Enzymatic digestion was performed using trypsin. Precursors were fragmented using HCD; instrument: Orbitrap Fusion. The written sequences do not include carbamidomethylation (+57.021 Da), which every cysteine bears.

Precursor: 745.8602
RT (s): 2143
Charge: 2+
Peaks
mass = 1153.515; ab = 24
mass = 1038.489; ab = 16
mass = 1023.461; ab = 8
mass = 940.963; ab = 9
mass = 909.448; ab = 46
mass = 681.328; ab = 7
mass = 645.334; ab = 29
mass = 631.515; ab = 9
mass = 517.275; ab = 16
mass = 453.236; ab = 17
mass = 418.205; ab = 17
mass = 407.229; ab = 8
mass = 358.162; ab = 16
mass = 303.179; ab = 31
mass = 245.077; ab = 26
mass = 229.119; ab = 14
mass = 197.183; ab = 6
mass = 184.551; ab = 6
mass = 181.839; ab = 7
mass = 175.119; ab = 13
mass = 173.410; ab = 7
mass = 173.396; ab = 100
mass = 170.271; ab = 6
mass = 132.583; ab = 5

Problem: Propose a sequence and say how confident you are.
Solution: [Gln->pyro-Glu]-QIIDEYTQVDQR 0.99

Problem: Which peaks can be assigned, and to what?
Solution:
mz,ion
175.12,y1
229.12,int(ID)
245.08,int(DE)
303.18,y2
358.16,int(IDE)
418.21,y3
453.24,b4
517.28,y4
645.33,y5
909.45,y7
1038.49,y8
1153.52,y9

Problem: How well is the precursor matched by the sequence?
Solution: The mass error is +0.6 ppm, as the calculated m/z is 745.8597.

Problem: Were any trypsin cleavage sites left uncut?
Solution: None.

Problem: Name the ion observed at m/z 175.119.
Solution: mz=175.119; ion=y1; description=the last residue (R), charge 1+

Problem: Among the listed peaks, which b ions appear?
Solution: b4.